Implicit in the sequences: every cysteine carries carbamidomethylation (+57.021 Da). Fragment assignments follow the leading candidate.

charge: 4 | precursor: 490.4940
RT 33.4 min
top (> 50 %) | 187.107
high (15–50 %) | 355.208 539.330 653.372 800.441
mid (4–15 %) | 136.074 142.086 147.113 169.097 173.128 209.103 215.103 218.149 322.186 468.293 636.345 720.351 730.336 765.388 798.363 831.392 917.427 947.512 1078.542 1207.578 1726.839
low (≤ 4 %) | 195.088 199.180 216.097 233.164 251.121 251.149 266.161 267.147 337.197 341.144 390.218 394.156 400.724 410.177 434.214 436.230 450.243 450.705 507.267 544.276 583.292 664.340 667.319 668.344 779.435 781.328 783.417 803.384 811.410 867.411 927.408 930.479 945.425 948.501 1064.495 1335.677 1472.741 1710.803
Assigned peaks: y1 +K (147.113) | y2 +A (218.149) | y3 +H (355.208) | y4 +L (468.293) | y5 +A (539.330) | y6 +N (653.372) | y7 +F (800.441) | y7²⁺ (400.724) | y8 +F (947.512) | y9 +M (1078.542) | y11 +KE (1335.677) | y11²⁺ (668.344) | y12 +H (1472.741) | y13²⁺ +G (765.388) | y14³⁺ +T (544.276) | b2 +DV (215.103) | y3-H2O (337.197) | y6-NH3 (636.345) | y7-NH3 (783.417) | y8-NH3 (930.479) | y15-H2O (1726.839) | a2 (187.107) | int GH (195.088) | int HA (209.103) | int NT (216.097) | int LH (251.149) | int HK (266.161) | int ALH (322.186) | int NTGH (410.177) | int NALH (436.230)
Suggested sequence: DVNTGHKEMFFNALHAK (prob. 99%)
Precursor mass error: +0.0 ppm
Matched intensity: 72%
Backbone bonds with an ion: 14 of 16
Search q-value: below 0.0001
Protein match: Oxysterol-binding protein (SMACR_02977, A0A8S8ZZK9)
Residues: 291-307
Taxon: Sordaria macrospora
Measured neutral mass: 1957.947 Da
Residues whose order the peaks leave open: D1-V2, K7-E8

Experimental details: Organism: Sordaria macrospora. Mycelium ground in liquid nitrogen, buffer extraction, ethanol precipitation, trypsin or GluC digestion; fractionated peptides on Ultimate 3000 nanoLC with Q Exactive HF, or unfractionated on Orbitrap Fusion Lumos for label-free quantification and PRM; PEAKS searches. Experimental condition: strain: R19027 (wild type); genotype: wild type; genome: PRJNA391581; material: mycelium; time: 7 days; medium: BMM liquid medium; method: trypsin digestion, pH 8. The proteins were cleaved with trypsin.